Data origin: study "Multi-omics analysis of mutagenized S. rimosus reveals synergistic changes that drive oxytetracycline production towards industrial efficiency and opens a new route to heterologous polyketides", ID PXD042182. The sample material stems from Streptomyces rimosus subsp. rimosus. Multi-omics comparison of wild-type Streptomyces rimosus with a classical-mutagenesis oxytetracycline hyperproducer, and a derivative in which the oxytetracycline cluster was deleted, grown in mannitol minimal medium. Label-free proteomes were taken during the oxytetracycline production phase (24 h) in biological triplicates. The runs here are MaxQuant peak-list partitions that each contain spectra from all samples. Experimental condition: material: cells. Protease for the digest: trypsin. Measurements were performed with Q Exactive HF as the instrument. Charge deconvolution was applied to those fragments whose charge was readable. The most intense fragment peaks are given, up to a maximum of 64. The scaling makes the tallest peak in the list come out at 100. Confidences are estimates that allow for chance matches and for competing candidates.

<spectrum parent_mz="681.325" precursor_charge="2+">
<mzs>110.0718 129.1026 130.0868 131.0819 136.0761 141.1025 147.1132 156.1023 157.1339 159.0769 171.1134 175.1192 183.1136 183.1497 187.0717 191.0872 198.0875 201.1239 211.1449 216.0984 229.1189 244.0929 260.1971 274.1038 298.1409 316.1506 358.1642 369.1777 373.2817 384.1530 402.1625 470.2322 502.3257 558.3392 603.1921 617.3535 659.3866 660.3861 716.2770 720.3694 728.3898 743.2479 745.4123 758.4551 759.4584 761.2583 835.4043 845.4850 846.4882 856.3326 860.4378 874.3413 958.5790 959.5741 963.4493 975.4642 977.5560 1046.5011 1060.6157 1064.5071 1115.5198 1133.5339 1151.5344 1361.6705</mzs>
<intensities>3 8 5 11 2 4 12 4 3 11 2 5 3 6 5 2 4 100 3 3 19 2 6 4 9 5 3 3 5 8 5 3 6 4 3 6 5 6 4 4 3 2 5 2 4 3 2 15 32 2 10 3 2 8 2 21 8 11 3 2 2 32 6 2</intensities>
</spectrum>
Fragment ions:
ion	m/z
y1-H2O	129.1026
y1-NH3	130.0868
int SA-CO	131.0819
y1	147.1132
int SA	159.0769
int AD	187.0717
a2	201.1239
int DQ-CO	216.0984
b2	229.1189
int DQ	244.0929
y2	260.1971
int SAD	274.1038
b3-H2O	298.1409
b3	316.1506
int DEL	358.1642
b4-H2O	369.1777
y3	373.2817
y4	502.3257
y5	617.3535
y6-NH3	728.3898
y6	745.4123
y7	860.4378
y8	975.4642
y9	1046.5011
y10-H2O	1115.5198
y10	1133.5339
Candidate: DISADDQDELIK
Assignment confidence: 99%
Modifications: none
Calculated monoisotopic mass: 1360.6358 Da
Share of listed intensity explained: 63%
Bonds covered: 10 of 11
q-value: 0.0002
From protein: Alkanal monooxygenase alpha chain (luxA3, A0ABY3ZED8)
Position in protein: 270-281
Organism: Streptomyces rimosus
Stretches of unproven order: D1-I2